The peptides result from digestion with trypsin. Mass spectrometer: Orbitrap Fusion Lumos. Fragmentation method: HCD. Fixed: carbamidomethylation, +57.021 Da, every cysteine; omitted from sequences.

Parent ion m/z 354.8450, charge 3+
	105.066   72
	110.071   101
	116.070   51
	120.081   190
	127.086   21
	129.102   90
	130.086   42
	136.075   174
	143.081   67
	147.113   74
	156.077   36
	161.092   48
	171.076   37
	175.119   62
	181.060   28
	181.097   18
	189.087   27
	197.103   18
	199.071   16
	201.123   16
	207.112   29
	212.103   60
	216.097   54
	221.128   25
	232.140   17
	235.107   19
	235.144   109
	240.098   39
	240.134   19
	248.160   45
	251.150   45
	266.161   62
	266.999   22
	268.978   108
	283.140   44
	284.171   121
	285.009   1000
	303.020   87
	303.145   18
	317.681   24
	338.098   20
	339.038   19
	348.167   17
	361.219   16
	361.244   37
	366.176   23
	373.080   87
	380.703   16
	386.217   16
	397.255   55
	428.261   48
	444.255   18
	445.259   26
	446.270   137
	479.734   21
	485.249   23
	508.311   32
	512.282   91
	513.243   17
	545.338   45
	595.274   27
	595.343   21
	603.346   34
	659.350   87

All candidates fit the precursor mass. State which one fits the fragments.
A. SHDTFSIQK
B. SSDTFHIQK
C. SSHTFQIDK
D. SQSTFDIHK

It's D: SQSTFDIHK. Matched b and y ions by option: 1 for A, 1 for B, 1 for C and 7 for D.

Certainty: firm, 99%
Identified fragments: {"147.113": "y1", "284.171": "y2", "397.255": "y3", "512.282": "y4", "659.350": "y5", "380.703": "y6++", "216.097": "b2", "129.102": "y1-H2O", "130.086": "y1-NH3", "266.161": "y2-H2O", "479.734": "y8-NH3++", "199.071": "b2-NH3", "366.176": "internal DIH", "513.243": "internal FDIH", "110.071": "immonium H", "120.081": "immonium F"}